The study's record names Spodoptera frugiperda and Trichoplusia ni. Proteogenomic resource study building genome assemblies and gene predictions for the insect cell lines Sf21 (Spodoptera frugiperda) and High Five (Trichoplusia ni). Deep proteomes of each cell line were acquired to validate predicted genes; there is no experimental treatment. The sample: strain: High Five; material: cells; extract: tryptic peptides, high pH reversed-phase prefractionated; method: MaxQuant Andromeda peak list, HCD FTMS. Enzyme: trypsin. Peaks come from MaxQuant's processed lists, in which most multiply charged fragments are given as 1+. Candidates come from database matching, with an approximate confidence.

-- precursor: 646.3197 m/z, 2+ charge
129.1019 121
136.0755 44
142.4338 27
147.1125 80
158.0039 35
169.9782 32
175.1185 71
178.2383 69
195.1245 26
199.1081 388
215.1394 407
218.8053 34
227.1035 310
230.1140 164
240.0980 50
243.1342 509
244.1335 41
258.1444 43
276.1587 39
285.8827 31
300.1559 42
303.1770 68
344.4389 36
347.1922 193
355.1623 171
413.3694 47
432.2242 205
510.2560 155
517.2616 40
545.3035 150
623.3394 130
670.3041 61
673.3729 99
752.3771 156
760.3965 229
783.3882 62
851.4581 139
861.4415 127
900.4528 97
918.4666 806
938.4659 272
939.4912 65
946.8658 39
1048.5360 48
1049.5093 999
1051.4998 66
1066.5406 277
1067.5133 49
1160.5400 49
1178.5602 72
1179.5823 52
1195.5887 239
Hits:
  LEMGTSQIEQR (prob. 99%)
Monoisotopic mass: 1290.6238 Da
Error: +0.8 ppm
Matched intensity: 50%
Bonds covered: 10 of 10
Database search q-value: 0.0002
Protein: Nuclear factor of activated T-cells 5 isoform X1 (LOC113501547, A0A7E5WDN2)
Organism: Trichoplusia ni
Order not shown by the fragments: none
Peak annotations: 175.12: y1, 215.14: a2, 243.13: b2, 303.18: y2, 432.22: y3, 545.30: y4, 673.37: y5, 760.40: y6, 861.44: y7, 900.45: y8-H2O, 918.47: y8, 1049.51: y9, 1160.54: y10-H2O, 1178.56: y10